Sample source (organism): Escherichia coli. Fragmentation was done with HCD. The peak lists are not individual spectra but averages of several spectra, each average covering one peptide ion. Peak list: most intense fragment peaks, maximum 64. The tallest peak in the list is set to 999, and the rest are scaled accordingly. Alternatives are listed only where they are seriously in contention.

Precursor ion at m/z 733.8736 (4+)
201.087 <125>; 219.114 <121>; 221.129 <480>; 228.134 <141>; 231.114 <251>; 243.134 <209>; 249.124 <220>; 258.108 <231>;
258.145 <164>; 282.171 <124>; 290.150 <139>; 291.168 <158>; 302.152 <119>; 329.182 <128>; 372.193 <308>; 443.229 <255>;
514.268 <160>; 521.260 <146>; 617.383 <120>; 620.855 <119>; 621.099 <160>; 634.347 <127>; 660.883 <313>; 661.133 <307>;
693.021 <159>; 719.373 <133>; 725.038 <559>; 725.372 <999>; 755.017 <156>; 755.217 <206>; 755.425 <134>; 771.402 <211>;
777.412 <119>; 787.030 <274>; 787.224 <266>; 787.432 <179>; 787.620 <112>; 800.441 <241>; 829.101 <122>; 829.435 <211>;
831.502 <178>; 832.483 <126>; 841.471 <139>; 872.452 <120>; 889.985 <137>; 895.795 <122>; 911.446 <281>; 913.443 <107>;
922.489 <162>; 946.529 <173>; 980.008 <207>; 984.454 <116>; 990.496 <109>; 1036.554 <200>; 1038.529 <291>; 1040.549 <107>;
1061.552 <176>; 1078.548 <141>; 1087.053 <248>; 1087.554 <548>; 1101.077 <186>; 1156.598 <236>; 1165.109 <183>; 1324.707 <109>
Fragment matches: 243.134: b2, 290.150: internal FAA, 372.193: b3-H2O, 443.229: b4-H2O, 514.268: b5-H2O, 725.038: y19^3+, 725.372: y19^3+ 13C, 831.502: y8, 946.529: y9, 1038.529: y18^2+, 1061.552: y10, 1078.548: y19-NH3^2+, 1087.053: y19^2+, 1087.554: y19^2+ 13C
First choice: ELFAALN(deam)PPFEQQWAKDN(deam)GGDKLTIK (prob. 0.60); else another sequence or form (prob. 0.40)